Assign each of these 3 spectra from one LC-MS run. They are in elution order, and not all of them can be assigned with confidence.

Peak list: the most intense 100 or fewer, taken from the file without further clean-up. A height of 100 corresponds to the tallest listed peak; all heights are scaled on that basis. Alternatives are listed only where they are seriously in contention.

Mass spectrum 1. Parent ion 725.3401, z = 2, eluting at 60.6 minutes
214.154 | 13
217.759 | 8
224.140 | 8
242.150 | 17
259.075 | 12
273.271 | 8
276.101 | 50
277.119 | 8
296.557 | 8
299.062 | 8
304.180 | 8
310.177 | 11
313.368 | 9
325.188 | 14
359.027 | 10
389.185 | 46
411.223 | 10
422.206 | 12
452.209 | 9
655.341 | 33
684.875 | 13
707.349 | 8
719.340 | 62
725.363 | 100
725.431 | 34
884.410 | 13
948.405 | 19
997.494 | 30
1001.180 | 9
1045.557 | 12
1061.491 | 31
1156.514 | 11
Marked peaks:
m/z 214.154: internal QI-CO
m/z 242.150: internal QI
m/z 259.075: b2-NH3
m/z 276.101: b2
m/z 325.188: b3-CH4SO
m/z 389.185: b3
m/z 422.206: y3
m/z 655.341: y6-CH4SO
m/z 719.340: y6
m/z 884.410: y8-CH4SO
m/z 948.405: y8
m/z 997.494: y9-CH4SO
m/z 1061.491: y9
Assignment: M[Oxidation]QIINDPAEM[Oxidation]QK
Confidence in the match: probable
PTMs: oxidation on M1 and oxidation on M10
Monoisotopic mass: 1448.6640 Da
Precursor error: +1.2 ppm
Cleavages seen: 5 of 11
Source protein: Pantothenate synthetase (panC, Q8KBY5)
Residues: 1-12
Order not shown by the fragments: M1-Q2, N5-D6, P7-E9, M10-K12

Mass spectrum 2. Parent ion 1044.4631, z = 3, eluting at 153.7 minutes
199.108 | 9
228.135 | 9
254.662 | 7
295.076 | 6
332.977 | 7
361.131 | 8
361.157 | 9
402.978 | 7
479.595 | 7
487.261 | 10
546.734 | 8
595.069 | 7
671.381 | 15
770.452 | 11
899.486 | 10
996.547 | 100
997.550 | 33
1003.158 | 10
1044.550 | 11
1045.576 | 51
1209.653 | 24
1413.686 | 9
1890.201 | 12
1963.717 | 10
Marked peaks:
m/z 228.135: internal IN
m/z 295.076: internal M[Oxidation]M[Oxidation]
m/z 487.261: y5
m/z 671.381: y7
m/z 770.452: y8
m/z 899.486: y9
m/z 996.547: y10
m/z 997.550: y10 iso1
m/z 1209.653: y12
Assignment: DGEDYVM[Oxidation]M[Oxidation]DTETFDQINVPEVAIGPASR
Confidence in the match: uncertain

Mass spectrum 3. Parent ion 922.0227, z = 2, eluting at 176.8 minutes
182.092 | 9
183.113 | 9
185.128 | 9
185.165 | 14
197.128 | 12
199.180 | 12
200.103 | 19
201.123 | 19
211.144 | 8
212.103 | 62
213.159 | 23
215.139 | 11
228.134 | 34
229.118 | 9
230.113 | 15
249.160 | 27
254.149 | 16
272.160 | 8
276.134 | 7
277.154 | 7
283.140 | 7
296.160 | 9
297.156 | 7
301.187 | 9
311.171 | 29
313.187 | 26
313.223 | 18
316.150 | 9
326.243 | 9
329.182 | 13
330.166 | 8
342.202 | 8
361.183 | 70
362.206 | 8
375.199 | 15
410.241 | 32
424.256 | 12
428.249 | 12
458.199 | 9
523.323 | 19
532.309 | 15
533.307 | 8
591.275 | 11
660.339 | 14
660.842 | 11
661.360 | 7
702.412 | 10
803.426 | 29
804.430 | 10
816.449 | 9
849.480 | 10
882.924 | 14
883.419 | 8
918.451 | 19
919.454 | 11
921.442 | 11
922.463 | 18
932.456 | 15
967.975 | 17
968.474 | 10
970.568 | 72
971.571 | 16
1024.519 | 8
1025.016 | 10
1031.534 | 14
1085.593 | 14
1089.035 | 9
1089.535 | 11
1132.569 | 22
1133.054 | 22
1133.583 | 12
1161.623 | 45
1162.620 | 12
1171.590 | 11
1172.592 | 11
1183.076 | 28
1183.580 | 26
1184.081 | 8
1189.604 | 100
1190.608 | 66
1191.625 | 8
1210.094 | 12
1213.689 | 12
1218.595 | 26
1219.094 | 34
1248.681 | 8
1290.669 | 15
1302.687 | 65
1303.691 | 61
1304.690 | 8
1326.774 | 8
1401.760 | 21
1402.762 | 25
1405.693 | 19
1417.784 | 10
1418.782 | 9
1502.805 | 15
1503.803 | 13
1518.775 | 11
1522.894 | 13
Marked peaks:
m/z 182.092: b2-H2O
m/z 200.103: b2
m/z 296.160: b3-NH3
m/z 313.187: b3
m/z 362.206: y4
m/z 532.309: y6
m/z 533.307: y6 iso1
m/z 702.412: y8
m/z 849.480: y9
m/z 1417.784: y16
m/z 1418.782: y16 iso1
Assignment: QALLGLGNGGLFGLGLGASK
Confidence in the match: probable
PTMs: none
Monoisotopic mass: 1842.0363 Da
Precursor error: -3.0 ppm
Cleavages seen: 7 of 19
Source protein: Probable peptidoglycan glycosyltransferase FtsW (ftsW, Q8KGD3)
Residues: 236-255
Order not shown by the fragments: Q1-A2, G5-L11, G13-L14, G15-L16, G17-K20
Probably mixed in: IGGLTVLGTIDVISEAER (2+, m/z 922.01): b3 228.134, y3 375.199, y5 591.275, y7 803.426, y8 918.451, y9 1031.534, y11 1189.604, y12 1302.687, y13 1401.760, y14 1502.805

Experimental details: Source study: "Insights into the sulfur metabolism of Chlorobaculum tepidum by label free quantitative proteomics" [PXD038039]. The sample material stems from Chlorobaculum tepidum TLS. Sample conditions: material: whole cell lysate; time: 20 hours post incubation. The enzyme used for digestion was trypsin. Precursors were fragmented using HCD.